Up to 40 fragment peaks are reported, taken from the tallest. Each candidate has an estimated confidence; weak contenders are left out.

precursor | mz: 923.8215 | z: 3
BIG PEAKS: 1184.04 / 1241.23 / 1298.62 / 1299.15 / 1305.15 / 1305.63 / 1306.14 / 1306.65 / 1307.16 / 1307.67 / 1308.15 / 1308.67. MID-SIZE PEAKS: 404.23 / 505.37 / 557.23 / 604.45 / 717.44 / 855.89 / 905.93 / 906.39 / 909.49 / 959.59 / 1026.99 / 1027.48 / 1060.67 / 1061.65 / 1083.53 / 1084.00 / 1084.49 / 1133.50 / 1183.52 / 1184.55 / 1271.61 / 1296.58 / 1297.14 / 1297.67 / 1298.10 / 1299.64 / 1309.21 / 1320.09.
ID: (tmtpro)-VTVLNQTPSAFYQLAAADREDR
Estimated probability: 0.90
Formula: C115[13C]7H194N32[15N]2O39 | Monoisotopic mass: 2768.4418 Da | Explained intensity: 33% | Backbone bonds with an ion: 8 of 21 | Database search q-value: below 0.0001 | Precursor neutral mass: 2768.443 Da | Residues whose order the peaks leave open: N5-Q6, P8-F11, Y12-D21
Identified fragments: b1 (404.23); b2 (505.37); y4-H2O (557.23); b3 or y16(3+) (604.45); b4 (717.44); y15(2+) (855.89); y16(2+) (906.39); b6 (959.59); y18(2+) (1027.48); b7 (1060.67); b7 isotope (1061.65); y19(2+) (1084.00); y20(2+) (1133.50); y21(2+) (1184.04); b21(2+) (1298.62); y11 (1307.67)

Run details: This one is from Streptomyces formicae. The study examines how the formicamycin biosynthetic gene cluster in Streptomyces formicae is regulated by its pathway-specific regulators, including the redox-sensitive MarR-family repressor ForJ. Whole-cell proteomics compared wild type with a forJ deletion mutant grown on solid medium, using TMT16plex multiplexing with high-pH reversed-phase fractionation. Experimental condition: material: whole-cell biomass; medium: SFM agar; time: 5 days growth. Digested with trypsin. Tandem mass spectra were obtained on Orbitrap Eclipse by means of CID fragmentation. Fragments were measured at unit resolution, so match them within 0.5 m/z.